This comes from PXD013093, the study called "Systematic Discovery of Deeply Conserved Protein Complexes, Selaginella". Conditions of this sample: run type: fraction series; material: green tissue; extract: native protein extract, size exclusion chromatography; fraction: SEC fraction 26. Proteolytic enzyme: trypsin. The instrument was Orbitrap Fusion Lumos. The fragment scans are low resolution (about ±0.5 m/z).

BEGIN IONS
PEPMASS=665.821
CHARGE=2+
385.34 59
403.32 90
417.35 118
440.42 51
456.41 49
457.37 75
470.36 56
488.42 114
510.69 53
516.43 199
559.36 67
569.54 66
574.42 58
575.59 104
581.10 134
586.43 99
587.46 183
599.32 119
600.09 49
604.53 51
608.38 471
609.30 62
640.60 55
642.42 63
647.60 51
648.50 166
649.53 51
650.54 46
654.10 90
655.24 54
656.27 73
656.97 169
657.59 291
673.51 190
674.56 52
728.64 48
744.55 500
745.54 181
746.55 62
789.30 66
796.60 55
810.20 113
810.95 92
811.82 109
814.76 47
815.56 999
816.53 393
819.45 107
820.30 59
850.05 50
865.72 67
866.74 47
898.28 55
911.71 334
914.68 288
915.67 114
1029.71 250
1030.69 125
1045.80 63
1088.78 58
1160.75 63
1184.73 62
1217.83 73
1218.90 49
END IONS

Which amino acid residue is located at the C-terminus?
K, lysine.

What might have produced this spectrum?
1. LGMDVAASEFYK, 0.99

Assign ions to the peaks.
417.35 (b4); 440.42 (y3-17); 457.37 (y3); 488.42 (a5); 516.43 (b5); 581.10 (y10(2+)); 586.43 (y4); 587.46 (b6); 640.60 (b7-18); 656.97 (prec-18(2+)); 673.51 (y5); 674.56 (y5 13C); 744.55 (y6); 745.54 (b8); 746.55 (b8 13C); 815.56 (y7); 816.53 (y7 13C); 914.68 (y8); 915.67 (y8 13C); 1029.71 (y9); 1030.69 (y9 13C); 1160.75 (y10); 1184.73 (b11); 1217.83 (y11); 1218.90 (y11 13C)

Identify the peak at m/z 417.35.
The peak at m/z 417.35 belongs to b4, i.e. the first 4 residues (LGMD), charge 1+.

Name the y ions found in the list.
y3, y4, y5, y6, y7, y8, y9, y10 and y11.

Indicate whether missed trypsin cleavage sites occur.
Missed cleavages: none.

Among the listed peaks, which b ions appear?
b4, b5, b6, b8 and b11.